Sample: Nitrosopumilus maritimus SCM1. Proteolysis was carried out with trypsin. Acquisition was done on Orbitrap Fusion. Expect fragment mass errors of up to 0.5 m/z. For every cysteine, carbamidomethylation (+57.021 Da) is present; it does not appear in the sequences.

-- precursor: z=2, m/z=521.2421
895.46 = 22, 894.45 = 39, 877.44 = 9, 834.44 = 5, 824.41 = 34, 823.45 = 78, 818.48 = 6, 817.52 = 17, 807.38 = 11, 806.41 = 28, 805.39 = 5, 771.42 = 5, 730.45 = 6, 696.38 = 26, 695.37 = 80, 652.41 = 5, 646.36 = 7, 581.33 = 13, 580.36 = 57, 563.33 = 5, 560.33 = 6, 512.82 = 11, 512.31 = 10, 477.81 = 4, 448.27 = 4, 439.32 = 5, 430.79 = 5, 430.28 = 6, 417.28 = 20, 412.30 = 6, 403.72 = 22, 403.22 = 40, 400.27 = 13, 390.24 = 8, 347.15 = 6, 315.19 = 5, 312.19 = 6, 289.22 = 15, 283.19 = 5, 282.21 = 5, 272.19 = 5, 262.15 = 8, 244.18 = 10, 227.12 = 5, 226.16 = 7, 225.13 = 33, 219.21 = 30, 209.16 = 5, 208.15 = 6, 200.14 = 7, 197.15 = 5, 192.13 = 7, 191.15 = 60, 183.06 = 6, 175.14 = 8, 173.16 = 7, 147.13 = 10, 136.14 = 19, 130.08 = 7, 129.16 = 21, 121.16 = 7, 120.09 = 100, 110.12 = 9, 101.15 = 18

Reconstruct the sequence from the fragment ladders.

The precursor ion (m/z 521.2421, charge 2+) has a neutral mass of 1040.470 Da.

y series, read from the C-terminus, beginning at water plus a proton (19.018):
y1 175.14: +156.12 = R
y2 289.22: +114.08 = N
y3 417.28: +128.06 = K/Q
y4 580.36: +163.08 = Y
y5 695.37: +115.01 = D
y6 823.45: +128.08 = K/Q
y7 894.45: +71.00 = A
End of the y ladder to MH+: 147.03 = F

b ladder from the N-terminus, baseline proton = 1.007:
b2 219.21: +218.20 = a gap, perhaps A + F, or A + M(+15.99), or M + S
b3 347.15: +127.94 = K/Q

The assignment is FAQDYQNR, and calculation gives its mass as 1040.468 Da. The mass differences alone cannot distinguish K from Q.

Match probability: 0.99
Peaks accounted for: 136.14 is immonium Y | 175.14 is y(1) | 191.15 is a(2) | 219.21 is b(2) | 272.19 is y(2)-NH3 | 289.22 is y(2) | 347.15 is b(3) | 400.27 is y(3)-NH3 | 412.30 is y(6)^2 | 417.28 is y(3) | 512.31 is prec-H2O^2 | 563.33 is y(4)-NH3 | 580.36 is y(4) | 581.33 is y(4) 13C | 695.37 is y(5) | 696.38 is y(5) 13C | 805.39 is y(6)-H2O | 806.41 is y(6)-NH3 | 807.38 is y(6)-NH3 13C | 823.45 is y(6) | 824.41 is y(6) 13C | 877.44 is y(7)-NH3 | 894.45 is y(7) | 895.46 is y(7) 13C